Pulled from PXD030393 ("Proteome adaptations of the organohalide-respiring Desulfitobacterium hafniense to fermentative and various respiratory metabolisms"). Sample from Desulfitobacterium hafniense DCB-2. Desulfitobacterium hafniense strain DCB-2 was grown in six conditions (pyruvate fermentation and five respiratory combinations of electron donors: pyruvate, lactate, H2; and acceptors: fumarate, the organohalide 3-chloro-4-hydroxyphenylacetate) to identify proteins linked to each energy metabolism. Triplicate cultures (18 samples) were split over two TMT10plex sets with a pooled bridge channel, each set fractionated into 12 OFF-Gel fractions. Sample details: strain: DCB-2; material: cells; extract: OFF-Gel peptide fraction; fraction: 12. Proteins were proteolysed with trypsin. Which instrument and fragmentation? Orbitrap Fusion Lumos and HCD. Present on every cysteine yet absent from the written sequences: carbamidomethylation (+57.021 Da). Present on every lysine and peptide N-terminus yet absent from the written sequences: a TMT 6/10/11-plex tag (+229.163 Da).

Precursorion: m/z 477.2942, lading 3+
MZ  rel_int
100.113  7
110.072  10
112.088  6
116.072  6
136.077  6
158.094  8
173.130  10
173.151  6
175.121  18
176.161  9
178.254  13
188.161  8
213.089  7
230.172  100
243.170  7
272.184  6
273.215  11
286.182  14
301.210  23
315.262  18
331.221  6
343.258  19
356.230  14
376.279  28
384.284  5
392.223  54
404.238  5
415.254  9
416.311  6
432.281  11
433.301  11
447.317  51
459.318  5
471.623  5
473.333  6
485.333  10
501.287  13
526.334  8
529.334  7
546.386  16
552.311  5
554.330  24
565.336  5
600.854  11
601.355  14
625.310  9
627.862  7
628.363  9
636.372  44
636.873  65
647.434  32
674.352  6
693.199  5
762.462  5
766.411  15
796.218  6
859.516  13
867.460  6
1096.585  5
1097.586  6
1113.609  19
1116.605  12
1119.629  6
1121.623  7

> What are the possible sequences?
ANRPDTVKA (confidence 99%)

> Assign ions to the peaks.
imm. R-NH3 at 112.088 | cleaved tag at 230.172 | a_1+ at 273.215 | b_3++ at 286.182 | b_1+ at 301.210 | b_5++ at 392.223 | b_2+ at 415.254 | y_2+ at 447.317 | y_3+ at 546.386 | b_3-NH3+ at 554.330 | y_8++ at 565.336 | y_4+ at 647.434 | y_5+ at 762.462 | b_5-NH3+ at 766.411 | y_6+ at 859.516 | b_6-NH3+ at 867.460

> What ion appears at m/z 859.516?
The signal at m/z 859.516 corresponds to y_6+, namely the last 6 residues (PDTVKA), charge 1+.

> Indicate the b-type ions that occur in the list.
b1, b2, b3 and b5.